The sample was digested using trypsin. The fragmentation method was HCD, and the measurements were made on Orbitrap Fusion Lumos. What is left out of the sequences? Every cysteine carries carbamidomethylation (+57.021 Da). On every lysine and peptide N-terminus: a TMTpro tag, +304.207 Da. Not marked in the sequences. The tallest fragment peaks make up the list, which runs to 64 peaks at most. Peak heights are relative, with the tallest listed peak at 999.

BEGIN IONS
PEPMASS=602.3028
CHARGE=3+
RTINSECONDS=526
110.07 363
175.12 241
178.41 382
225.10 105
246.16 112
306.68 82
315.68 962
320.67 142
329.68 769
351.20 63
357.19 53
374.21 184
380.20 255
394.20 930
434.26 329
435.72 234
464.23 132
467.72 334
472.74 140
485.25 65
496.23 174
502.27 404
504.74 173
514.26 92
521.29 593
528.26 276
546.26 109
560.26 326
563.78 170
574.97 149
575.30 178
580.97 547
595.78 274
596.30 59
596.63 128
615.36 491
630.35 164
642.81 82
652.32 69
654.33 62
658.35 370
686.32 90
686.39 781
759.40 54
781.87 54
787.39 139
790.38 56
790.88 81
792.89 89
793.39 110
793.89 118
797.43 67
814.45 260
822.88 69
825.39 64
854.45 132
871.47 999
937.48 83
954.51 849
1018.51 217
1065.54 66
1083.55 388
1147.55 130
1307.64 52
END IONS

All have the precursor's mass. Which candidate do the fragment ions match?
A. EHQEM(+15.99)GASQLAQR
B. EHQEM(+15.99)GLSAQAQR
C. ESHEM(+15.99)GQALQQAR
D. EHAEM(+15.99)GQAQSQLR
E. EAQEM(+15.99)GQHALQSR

C fits best. Matched b and y fragment ions: 6 for A, 6 for B, 23 for C, 3 for D and 3 for E.

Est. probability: 0.99
Annotated peaks:
* 175.12 = y1
* 246.16 = y2
* 374.21 = y3
* 502.27 = y4
* 615.36 = y5
* 686.39 = y6
* 814.45 = y7
* 871.47 = y8
* 1018.51 = y9
* 1147.55 = y10
* 642.81 = y11^2
* 686.32 = y12^2
* 434.26 = b1
* 521.29 = b2
* 658.35 = b3
* 329.68 = b3^2
* 787.39 = b4
* 394.20 = b4^2
* 467.72 = b5^2
* 496.23 = b6^2
* 560.26 = b7^2
* 595.78 = b8^2
* 652.32 = b9^2
* 357.19 = y3-NH3
* 485.25 = y4-NH3
* 797.43 = y7-NH3
* 854.45 = y8-NH3
* 954.51 = y9-CH4SO
* 1083.55 = y10-CH4SO
* 1307.64 = y12-CH4SO
* 654.33 = y12-CH4SO^2
* 320.67 = b3-H2O^2
* 630.35 = a3
* 759.40 = a4
* 580.97 = p-CH4SO^3
* 596.30 = p-H2O^3
* 596.63 = p-NH3^3
* 225.10 = int SH
* 110.07 = immonium H